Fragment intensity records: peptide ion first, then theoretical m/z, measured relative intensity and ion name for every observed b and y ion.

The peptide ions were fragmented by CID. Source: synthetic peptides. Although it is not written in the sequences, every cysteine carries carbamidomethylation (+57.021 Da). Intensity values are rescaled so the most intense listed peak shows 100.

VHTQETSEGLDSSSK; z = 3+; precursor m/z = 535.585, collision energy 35
234.145: 2 y2+
237.135: 2 b2+
318.664: 4 y6++
321.177: 5 y3+
338.182: 2 b3+
347.174: 7 y7++
348.669: 9 b6++
392.185: 9 b7++
408.209: 10 y4+
411.696: 8 y8++
455.212: 12 y9++
456.707: 48 b8++
466.241: 3 b4+
485.217: 24 b9++
505.735: 8 y10++
523.236: 100 y5+
541.759: 2 b10++
570.257: 2 y11++
595.283: 7 b5+
599.273: 18 b11++
634.286: 2 y12++
636.320: 16 y6+
642.789: 10 b12++
684.810: 4 y13++
686.305: 8 b13++
693.341: 61 y7+
696.331: 14 b6+
729.821: 3 b14++
783.363: 7 b7+
822.384: 11 y8+
909.416: 7 y9+
912.406: 4 b8+
969.427: 6 b9+

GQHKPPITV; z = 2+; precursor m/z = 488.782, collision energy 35
186.087: 6 b2+
219.134: 13 y2+
323.146: 15 b3+
379.719: 23 b7++
396.242: 100 y7++
429.271: 2 y4+
430.243: 41 b8++
451.241: 20 b4+
526.324: 36 y5+
654.419: 25 y6+
758.431: 20 b7+
791.477: 26 y7+
859.478: 1 b8+

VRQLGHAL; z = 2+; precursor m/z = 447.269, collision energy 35
203.139: 6 y2+
256.177: 1 b2+
340.198: 3 y3+
346.204: 92 b6++
381.722: 100 b7++
384.235: 1 b3+
397.219: 5 y4+
497.319: 7 b4+
554.341: 11 b5+
691.400: 15 b6+

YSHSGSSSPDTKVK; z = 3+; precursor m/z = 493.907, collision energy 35
147.113: 2 y1+
238.166: 4 y4++
246.181: 2 y2+
251.103: 7 b2+
295.679: 1 y5++
310.127: 1 b6++
344.205: 100 y6++
353.643: 2 b7++
374.276: 11 y3+
388.162: 28 b3+
397.159: 5 b8++
431.237: 11 y8++
445.686: 4 b9++
474.753: 28 y9++
475.324: 27 y4+
503.199: 4 b10++
532.215: 2 b5+
546.780: 24 y11++
553.723: 3 b11++
590.351: 16 y5+
615.310: 42 y12++
617.770: 4 b12++
619.247: 7 b6+
658.826: 20 y13++
667.305: 7 b13++
687.404: 61 y6+
706.279: 8 b7+
774.436: 3 y7+
793.311: 19 b8+
1005.521: 2 y10+

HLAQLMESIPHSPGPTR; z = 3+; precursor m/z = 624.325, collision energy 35
251.150: 21 b2+
276.167: 1 y2+
282.169: 1 b5++
322.187: 5 b3+
347.689: 5 b6++
373.219: 2 y3+
376.196: 5 y7++
412.210: 2 b7++
424.722: 46 y8++
430.241: 3 y4+
450.246: 4 b4+
455.726: 3 b8++
481.264: 3 y9++
512.268: 1 b9++
524.780: 5 y10++
527.294: 47 y5+
560.795: 3 b10++
563.330: 18 b5+
589.302: 8 y11++
614.326: 38 y6+
629.324: 2 b11++
654.822: 8 y12++
672.840: 8 b12++
694.370: 9 b6+
711.364: 9 y13++
721.366: 2 b13++
749.877: 1 b14++
751.385: 9 y7+
775.393: 6 y14++
798.404: 1 b15++
810.912: 88 y15++
823.413: 13 b7+
848.437: 100 y8+
867.454: 23 y16++
910.445: 15 b8+
961.521: 3 y9+
1023.529: 20 b9+
1048.553: 5 y10+
1120.582: 2 b10+
1177.596: 2 y11+

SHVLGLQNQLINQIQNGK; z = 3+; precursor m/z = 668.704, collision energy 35
204.134: 4 y2+
225.098: 4 b2+
318.177: 28 y3+
324.167: 5 b3+
344.193: 3 y6++
368.211: 2 b7++
401.214: 16 y7++
425.233: 5 b8++
437.251: 4 b4+
446.236: 46 y4+
457.756: 14 y8++
489.262: 27 b9++
494.272: 4 b5+
514.298: 11 y9++
545.804: 95 b10++
559.320: 40 y5+
578.328: 5 y10++
602.346: 100 b11++
607.356: 12 b6+
635.349: 8 y11++
659.367: 45 b12++
687.378: 19 y6+
699.378: 7 y12++
723.397: 69 b13++
735.415: 11 b7+
755.920: 2 y13++
779.939: 80 b14++
784.431: 26 y14++
801.421: 96 y7+
840.973: 2 y15++
843.968: 83 b15++
849.458: 6 b8+
890.507: 8 y16++
900.989: 51 b16++
914.505: 47 y8+
929.500: 13 b17++
977.516: 11 b9+
1027.589: 11 y9+
1090.600: 18 b10+
1155.648: 2 y10+
1203.684: 12 b11+

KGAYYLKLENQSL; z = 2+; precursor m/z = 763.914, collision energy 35
257.161: 4 b3+
347.193: 4 y3+
348.689: 1 b6++
412.737: 3 b7++
416.232: 1 y7++
420.224: 32 b4+
461.235: 15 y4+
469.279: 3 b8++
472.774: 1 y8++
533.800: 10 b9++
554.306: 9 y9++
583.287: 49 b5+
590.278: 19 y5+
635.838: 4 y10++
654.851: 39 b11++
671.356: 5 y11++
696.372: 100 b6+
698.367: 83 b12++
699.867: 19 y12++
703.362: 34 y6+
824.466: 62 b7+
831.457: 59 y7+
937.551: 44 b8+
944.541: 46 y8+
1066.593: 65 b9+
1107.604: 39 y9+
1180.636: 29 b10+
1270.668: 11 y10+
1308.695: 6 b11+
1341.705: 6 y11+
1398.726: 37 y12+

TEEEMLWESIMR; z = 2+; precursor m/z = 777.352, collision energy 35
231.098: 3 b2+
306.159: 17 y2+
360.140: 6 b3+
419.243: 18 y3+
489.183: 9 b4+
506.276: 49 y4+
533.265: 2 y8++
597.786: 1 y9++
620.223: 18 b5+
635.318: 58 y5+
662.307: 9 y10++
726.828: 4 y11++
733.307: 51 b6+
821.397: 100 y6+
919.387: 26 b7+
934.482: 37 y7+
1048.429: 24 b8+
1065.522: 20 y8+
1135.461: 11 b9+
1194.565: 9 y9+
1248.545: 5 b10+
1323.607: 15 y10+
1379.586: 7 b11+